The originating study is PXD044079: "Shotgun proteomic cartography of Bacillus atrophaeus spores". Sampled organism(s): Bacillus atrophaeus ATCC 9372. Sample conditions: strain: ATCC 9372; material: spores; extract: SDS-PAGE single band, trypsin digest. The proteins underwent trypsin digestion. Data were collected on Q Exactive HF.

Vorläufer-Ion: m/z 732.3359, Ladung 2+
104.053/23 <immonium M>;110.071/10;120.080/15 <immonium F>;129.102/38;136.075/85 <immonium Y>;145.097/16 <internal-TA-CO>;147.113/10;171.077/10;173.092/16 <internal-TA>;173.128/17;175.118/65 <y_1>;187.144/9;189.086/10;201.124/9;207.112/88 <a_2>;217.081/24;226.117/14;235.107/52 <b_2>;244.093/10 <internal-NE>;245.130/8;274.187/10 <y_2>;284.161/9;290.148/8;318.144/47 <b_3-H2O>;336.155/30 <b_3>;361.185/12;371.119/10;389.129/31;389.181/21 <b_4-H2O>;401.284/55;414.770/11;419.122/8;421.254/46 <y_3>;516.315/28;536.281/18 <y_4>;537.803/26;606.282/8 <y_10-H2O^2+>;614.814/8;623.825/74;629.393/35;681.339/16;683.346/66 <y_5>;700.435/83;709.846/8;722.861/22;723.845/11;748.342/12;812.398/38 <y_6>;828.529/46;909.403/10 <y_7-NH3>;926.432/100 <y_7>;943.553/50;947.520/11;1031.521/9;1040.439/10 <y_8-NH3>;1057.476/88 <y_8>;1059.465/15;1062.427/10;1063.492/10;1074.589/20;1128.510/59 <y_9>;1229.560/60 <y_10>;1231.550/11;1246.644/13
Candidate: AYTAMNEFDFVR 99%
Modified residues: none
Chemical formula: C66H94N16O20S
Bond coverage: 10 of 11
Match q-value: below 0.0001
Residues the ladder does not order: A1-Y2